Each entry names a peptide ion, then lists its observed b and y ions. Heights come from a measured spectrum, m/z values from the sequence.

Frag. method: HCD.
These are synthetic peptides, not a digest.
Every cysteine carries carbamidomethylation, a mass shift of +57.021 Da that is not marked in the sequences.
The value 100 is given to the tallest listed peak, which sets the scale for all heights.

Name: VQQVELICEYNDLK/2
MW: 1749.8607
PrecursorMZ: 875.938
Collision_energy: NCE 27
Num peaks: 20
147.113 9 y1+
228.134 100 b2+
260.197 13 y2+
356.193 87 b3+
375.224 7 y3+
455.261 24 b4+
489.267 16 y4+
584.304 14 b5+
652.330 18 y5+
697.388 16 b6+
762.374 6 y12++
781.373 13 y6+
810.472 7 b7+
826.403 2 y13++
941.403 64 y7+
1054.487 43 y8+
1167.571 31 y9+
1296.614 55 y10+
1395.682 33 y11+
1523.741 27 y12+

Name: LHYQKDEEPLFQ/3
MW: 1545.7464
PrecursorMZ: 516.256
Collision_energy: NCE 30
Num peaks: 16
147.076 100 y1+
251.150 35 b2+
294.145 21 y2+
414.214 9 b3+
457.722 2 b7++
504.282 2 y4+
522.243 9 b8++
542.272 5 b4+
570.770 31 b9++
627.312 35 b10++
670.367 2 b5+
700.846 9 b11++
785.394 1 b6+
914.437 2 b7+
1043.479 8 b8+
1253.616 3 b10+

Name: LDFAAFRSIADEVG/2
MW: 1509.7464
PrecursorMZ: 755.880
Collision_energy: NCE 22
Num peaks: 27
175.108 17 y2+
229.118 5 b2+
304.150 4 y3+
376.187 5 b3+
419.177 3 y4+
447.224 5 b4+
490.214 4 y5+
518.261 6 b5+
546.795 3 b10++
603.298 2 y6+
604.309 14 b11++
641.825 4 y12++
665.329 4 b6+
668.830 100 b12++
690.330 3 y7+
718.364 41 b13++
821.430 5 b7+
846.432 3 y8+
908.462 2 b8+
993.500 8 y9+
1021.547 17 b9+
1064.537 7 y10+
1092.584 16 b10+
1135.574 3 y11+
1207.611 8 b11+
1282.643 2 y12+
1336.653 31 b12+

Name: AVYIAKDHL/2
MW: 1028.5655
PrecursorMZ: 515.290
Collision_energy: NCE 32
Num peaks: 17
132.102 14 y1+
171.113 41 b2+
269.161 29 y2+
334.176 28 b3+
348.706 7 y6++
384.188 22 y3+
430.237 50 y7++
447.260 4 b4+
449.743 3 b8++
479.771 6 y8++
512.283 23 y4+
583.320 100 y5+
696.404 49 y6+
761.419 3 b7+
859.467 63 y7+
898.478 2 b8+
958.536 2 y8+

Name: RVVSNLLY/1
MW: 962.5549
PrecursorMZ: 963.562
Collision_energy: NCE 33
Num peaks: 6
256.177 13 b2+
355.245 11 b3+
442.277 13 b4+
556.320 42 b5+
669.404 51 b6+
782.488 100 b7+

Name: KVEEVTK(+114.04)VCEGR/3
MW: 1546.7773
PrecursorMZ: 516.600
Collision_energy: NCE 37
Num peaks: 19
175.119 6 y1+
228.171 3 b2+
232.140 24 y2+
261.110 3 y4++
310.645 2 y5++
357.213 4 b3+
361.183 18 y3+
431.714 3 y6++
482.237 3 y7++
486.256 8 b4+
521.214 100 y4+
585.324 12 b5+
620.282 72 y5+
686.372 9 b6+
862.420 8 y6+
928.510 2 b7+
963.468 6 y7+
1062.536 2 y8+
1191.579 1 y9+